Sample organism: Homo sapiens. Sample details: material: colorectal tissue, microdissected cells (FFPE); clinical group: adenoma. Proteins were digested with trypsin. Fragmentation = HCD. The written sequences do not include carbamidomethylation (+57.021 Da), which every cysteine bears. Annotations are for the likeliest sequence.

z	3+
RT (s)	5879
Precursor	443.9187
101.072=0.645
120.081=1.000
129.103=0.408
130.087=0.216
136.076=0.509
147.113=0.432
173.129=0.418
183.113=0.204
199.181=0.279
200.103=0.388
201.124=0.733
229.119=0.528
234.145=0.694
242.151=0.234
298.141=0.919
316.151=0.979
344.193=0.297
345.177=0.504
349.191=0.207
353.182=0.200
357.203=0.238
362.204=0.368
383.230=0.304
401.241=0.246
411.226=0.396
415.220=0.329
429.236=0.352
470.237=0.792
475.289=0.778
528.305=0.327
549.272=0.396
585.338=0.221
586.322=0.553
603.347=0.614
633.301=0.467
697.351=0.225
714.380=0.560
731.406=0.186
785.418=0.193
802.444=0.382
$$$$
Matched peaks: 147.113 is y1; 234.145 is y2; 362.204 is y3; 475.289 is y4; 603.347 is y5; 731.406 is y6; 802.444 is y7; 229.119 is b2; 316.151 is b3; 429.236 is b4; 528.305 is b5; 129.103 is y1-H2O; 130.087 is y1-NH3; 344.193 is y3-H2O; 345.177 is y3-NH3; 585.338 is y5-H2O; 586.322 is y5-NH3; 714.380 is y6-NH3; 357.203 is y6-H2O 2+; 785.418 is y7-NH3; 298.141 is b3-H2O; 411.226 is b4-H2O; 201.124 is a2; 401.241 is a4; 200.103 is int(AQ); 242.151 is int(QL); 415.220 is int(DSLV); 101.072 is Imm-Q
Plausible peptides: {"LDSLVAQQLQSK": "99%"}
Mods: none; Molecular formula: C57H100N16O20; Cleavages seen: 10 of 11; Species: Homo sapiens